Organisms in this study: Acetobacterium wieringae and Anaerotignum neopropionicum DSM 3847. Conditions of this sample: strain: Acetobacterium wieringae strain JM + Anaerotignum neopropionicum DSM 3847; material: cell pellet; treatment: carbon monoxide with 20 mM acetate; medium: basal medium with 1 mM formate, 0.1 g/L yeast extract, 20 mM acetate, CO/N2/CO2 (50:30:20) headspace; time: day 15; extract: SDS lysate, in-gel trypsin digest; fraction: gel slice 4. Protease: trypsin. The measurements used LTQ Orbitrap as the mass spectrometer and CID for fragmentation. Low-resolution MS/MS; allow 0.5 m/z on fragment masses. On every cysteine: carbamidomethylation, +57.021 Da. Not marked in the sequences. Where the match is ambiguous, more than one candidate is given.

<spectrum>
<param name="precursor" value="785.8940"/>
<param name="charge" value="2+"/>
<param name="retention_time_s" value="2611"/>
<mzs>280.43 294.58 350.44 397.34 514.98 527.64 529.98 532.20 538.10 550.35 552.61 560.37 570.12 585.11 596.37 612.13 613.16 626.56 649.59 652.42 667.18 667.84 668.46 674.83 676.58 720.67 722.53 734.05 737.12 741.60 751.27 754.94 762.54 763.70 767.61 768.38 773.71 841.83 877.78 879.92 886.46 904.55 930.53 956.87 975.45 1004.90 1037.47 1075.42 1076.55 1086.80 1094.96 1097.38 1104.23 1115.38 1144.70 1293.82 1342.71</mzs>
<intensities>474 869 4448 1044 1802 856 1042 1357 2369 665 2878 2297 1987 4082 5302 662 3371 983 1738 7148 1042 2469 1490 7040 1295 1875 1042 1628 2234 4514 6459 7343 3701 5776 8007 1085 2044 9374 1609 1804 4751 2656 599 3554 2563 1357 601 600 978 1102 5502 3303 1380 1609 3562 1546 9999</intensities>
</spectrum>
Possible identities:
1) GTEGEFAVLAEHTPL (confident, 99%)
Modifications: none
Error: +3.8 ppm
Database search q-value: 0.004
Protein: ATP synthase epsilon chain (atpC_2, A0A1F2PFL9)
Residues: 28-42
Protein's organism: Acetobacterium wieringae
Neutral mass: 1569.773 Da
Termini: one end was not made by the enzyme
Order not shown by the fragments: G1-E5, F6-L9, E11-T13
Labelled peaks: 1342.71 [b13], 596.37 [y5], 886.46 [b9-H2O], 1097.38 [y10], 904.55 [b9], 975.45 [b10], 720.67 [b14++], 667.18 [y6], 1076.55 [a11]